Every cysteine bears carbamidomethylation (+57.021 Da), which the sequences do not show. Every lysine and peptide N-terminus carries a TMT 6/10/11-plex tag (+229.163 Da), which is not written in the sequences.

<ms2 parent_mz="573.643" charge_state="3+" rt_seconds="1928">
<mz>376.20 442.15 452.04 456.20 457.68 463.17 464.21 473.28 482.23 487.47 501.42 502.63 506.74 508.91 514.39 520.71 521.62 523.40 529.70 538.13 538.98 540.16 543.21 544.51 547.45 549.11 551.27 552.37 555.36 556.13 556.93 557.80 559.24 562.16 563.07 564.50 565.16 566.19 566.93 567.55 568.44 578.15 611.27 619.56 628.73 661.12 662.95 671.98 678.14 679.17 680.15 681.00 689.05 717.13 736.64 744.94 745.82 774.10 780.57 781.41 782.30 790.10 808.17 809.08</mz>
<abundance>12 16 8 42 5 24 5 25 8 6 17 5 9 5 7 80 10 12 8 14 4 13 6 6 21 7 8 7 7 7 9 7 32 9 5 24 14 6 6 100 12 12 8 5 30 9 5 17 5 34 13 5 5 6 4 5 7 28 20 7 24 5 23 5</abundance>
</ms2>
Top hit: TGICIHETDSK
Match confidence: high
Could also be: n/a
PTMs: only the fixed ones; Calculated monoisotopic mass: 1717.9075 Da; Intensity explained: 46%; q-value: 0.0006; From protein: RING finger protein unkempt homolog (Unk, Q8BL48); Location: 127-137; Organism: Mus musculus; Precursor neutral mass: 1717.907 Da; Order taken from the database: T1-C4, I5-H6
Identified fragments: 567.55 (precursor-H2O+++); 520.71 (b7++); 456.20 (b6++); 679.17 (y4); 628.73 (b9++); 473.28 (y6++ or a3); 463.17 (y2); 808.17 (y5); 680.15 (y4 M+1); 578.15 (y3); 376.20 (y1); 661.12 (b4); 529.70 (y7++); 809.08 (y5 M+1); 464.21 (y2 M+1)

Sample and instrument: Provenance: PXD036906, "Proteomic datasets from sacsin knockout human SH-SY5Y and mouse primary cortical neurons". The biological material was derived from Mus musculus. enzyme=trypsin. Fragmentation = CID. Fragments were measured at unit resolution, so match them within 0.5 m/z.